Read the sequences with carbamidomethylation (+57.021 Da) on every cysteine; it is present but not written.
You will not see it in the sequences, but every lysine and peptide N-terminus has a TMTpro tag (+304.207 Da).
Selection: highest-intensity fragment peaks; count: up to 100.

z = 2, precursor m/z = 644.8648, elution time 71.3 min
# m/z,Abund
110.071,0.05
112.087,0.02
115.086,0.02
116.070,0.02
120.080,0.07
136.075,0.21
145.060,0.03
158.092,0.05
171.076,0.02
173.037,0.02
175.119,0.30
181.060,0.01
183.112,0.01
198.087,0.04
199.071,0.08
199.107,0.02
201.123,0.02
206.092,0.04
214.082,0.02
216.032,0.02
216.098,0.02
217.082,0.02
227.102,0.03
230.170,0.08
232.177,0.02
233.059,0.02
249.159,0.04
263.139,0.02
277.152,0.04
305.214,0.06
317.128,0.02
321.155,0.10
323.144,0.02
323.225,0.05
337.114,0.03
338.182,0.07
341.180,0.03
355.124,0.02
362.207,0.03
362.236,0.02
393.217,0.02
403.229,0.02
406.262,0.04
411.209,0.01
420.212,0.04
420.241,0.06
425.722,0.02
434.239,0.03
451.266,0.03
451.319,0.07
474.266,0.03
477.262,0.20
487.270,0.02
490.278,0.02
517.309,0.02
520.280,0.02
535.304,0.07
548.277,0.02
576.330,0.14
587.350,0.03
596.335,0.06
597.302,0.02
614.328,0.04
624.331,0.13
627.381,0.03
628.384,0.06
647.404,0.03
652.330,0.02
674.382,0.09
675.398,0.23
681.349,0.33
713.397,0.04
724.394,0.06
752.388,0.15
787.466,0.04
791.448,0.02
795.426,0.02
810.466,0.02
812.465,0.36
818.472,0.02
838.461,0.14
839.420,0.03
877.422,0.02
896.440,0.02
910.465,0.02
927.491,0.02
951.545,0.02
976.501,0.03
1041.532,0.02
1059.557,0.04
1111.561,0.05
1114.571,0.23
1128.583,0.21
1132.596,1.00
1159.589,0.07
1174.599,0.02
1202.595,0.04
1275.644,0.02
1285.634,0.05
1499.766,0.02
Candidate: GDVVYIYR (99%)
Modified residues: only the fixed ones | Precursor error: +0.2 ppm | Share of listed intensity explained: 34% | Bond coverage: 7 of 7 | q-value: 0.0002 | Protein's organism: Mus musculus | Stretches of unproven order: none
Matched peaks: immonium R-NH3 = 112.087 | immonium Y = 136.075 | y1-NH3 = 158.092 | y1 = 175.119 | intact tag = 305.214 | y2-NH3 = 321.155 | y2 = 338.182 | VVY internal = 362.207 | b1 = 362.236 | y3-NH3 = 434.239 | y3 = 451.266 | b2 = 477.262 | b3 = 576.330 | y4-NH3 = 597.302 | y4 = 614.328 | a4 = 647.404 | b4 = 675.398 | y5 = 713.397 | a5 = 810.466 | y6 = 812.465 | b5 = 838.461 | y7-NH3 = 910.465 | y7 = 927.491 | b6 = 951.545

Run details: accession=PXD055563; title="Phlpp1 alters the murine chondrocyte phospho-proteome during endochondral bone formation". Sample from Mus musculus. The sample: material: chondrocytes; extract: total protein (unenriched); fraction: 03. Digested with trypsin. Instrument: Orbitrap Fusion Lumos.